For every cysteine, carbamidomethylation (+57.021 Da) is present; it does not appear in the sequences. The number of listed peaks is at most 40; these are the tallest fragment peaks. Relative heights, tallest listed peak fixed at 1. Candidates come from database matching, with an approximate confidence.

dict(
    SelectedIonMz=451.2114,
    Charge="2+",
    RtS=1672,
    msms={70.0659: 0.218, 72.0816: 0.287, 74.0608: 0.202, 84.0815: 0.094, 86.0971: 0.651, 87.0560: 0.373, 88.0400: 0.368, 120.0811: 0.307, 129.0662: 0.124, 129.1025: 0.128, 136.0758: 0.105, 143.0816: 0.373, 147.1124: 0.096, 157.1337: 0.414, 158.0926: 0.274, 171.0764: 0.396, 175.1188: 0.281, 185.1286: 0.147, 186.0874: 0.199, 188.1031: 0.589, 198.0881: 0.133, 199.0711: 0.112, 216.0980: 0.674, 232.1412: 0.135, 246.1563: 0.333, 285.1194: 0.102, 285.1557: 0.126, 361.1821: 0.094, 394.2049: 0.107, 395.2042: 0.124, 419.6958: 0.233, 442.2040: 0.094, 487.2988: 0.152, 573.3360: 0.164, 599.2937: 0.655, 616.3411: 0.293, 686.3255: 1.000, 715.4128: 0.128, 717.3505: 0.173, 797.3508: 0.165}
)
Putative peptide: NTSFGYGR (0.99)
Mods: none
Chemical formula: C39H56N12O13
Bonds covered: 5 of 7
Residues whose order the peaks leave open: N1-T2, F4-G5
Fragment matches: Imm-T (74.0608), a1 (87.0560), Imm-F (120.0811), Imm-Y (136.0758), y1-NH3 (158.0926), y1 (175.1188), a2 (188.1031), b2-H2O (198.0881), b2-NH3 (199.0711), b2 (216.0980), y2 (232.1412), b3-H2O (285.1194), y3 (395.2042), precursor-H2O^2 (442.2040), y5 (599.2937), y6 (686.3255)
Another precursor seems to contribute: NAVEGIAAR [z=2] - b2 (186.0874), y2 (246.1563), b3 (285.1557), y5 (487.2988), y6 (616.3411), y7 (715.4128)

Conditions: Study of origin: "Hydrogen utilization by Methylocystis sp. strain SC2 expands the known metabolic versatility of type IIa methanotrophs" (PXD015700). Taxonomy: Methylocystis hydrogenophila. Recorded for this sample: strain: SC2; material: cells. Digested with trypsin. MS used: Q Exactive.